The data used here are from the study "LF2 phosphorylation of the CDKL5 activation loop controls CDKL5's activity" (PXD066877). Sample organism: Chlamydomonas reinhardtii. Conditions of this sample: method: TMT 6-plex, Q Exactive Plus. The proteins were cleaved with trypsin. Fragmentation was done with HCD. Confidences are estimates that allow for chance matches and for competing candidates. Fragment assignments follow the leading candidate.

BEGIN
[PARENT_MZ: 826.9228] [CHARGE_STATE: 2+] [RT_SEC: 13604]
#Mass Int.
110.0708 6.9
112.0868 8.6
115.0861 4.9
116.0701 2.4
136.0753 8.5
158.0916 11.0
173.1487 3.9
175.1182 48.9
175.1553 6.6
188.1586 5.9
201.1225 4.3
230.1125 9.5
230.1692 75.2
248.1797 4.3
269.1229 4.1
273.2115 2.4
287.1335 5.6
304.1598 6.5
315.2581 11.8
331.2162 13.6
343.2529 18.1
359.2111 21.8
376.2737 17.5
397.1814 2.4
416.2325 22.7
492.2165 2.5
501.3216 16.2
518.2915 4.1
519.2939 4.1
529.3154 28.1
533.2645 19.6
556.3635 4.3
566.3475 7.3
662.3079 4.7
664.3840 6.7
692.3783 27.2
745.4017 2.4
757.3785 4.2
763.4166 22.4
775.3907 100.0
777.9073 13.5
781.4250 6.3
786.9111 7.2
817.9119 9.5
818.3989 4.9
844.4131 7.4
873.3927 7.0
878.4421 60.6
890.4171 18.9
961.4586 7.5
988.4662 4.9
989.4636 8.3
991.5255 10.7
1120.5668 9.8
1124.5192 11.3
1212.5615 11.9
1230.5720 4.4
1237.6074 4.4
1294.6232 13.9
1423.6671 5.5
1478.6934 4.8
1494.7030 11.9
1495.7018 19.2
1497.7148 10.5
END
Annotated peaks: y1 175.1182; y2 304.1598; y4 533.2645; y5 662.3079; y6 775.3907; y7 890.4171; y8 961.4586; y9 1124.5192; y10 1237.6074; y11 1294.6232; b1 359.2111; b2 416.2325; b3 529.3154; b4 692.3783; b5 763.4166; b6 878.4421; b7 991.5255; b8 1120.5668; y1-NH3 158.0916; y2-NH3 287.1335; y6-H2O 757.3785; y7-NH3 873.3927; b5-H2O 745.4017; a1 331.2162; a3 501.3216; a4 664.3840; precursor-H2O++ 817.9119; precursor-NH3++ 818.3989; TQ internal 230.1125; immonium R-NH3 112.0868; immonium Y 136.0753; tag ion 230.1692
Sequence: [TMT6plex]-EGLYAN[Deamidated]LETQER
Confidence: near certain
Calculated monoisotopic mass: 1651.8256 Da
Error: +3.3 ppm
Neutral mass: 1651.831 Da
Stretches of unproven order: T9-Q10